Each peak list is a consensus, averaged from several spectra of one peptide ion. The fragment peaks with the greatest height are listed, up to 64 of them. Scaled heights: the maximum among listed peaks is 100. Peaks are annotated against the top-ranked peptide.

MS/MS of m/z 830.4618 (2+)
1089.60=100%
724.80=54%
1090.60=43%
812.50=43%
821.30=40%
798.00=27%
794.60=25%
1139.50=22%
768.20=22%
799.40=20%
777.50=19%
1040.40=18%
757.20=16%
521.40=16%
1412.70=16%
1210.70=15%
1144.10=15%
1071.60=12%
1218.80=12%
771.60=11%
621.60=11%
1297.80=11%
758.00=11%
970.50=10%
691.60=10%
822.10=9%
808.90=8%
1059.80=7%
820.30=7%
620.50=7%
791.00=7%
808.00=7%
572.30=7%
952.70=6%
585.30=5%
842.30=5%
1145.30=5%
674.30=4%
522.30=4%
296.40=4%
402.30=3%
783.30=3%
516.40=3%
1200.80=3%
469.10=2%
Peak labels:
y5 521.40
y6 +V 620.50
y7 +A 691.60
y11 1089.60
y14^2 +TEK 724.80
b10 1040.40
b11 +V 1139.50
b12 +A 1210.70
b13 +S 1297.80
b14 +D 1412.70
y7-17 674.30
y11-18 1071.60
y12-17 1200.80
b3-18 296.40
b9-17 952.70
precursor-18^2 821.30
y5 13C 522.30
y11 13C 1090.60
Match: LVTEKPSTLAVASDKT (confidence 99%)
Modifications: none
Chemical formula: C72H126N18O26
Calculated mass: 1658.9091 Da
Matched intensity: 55%
Bond coverage: 8 of 15
Protein match: Probable importin c550.11 (SPCC550.11, O59809)
Residues: 1014-1029
Order taken from the database: L1-V2, T3-K5, P6-L9, K15-T16

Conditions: Sampled organism(s): Schizosaccharomyces pombe. Fragmentation method: CID. MS2 resolution: low (0.5 m/z tolerance).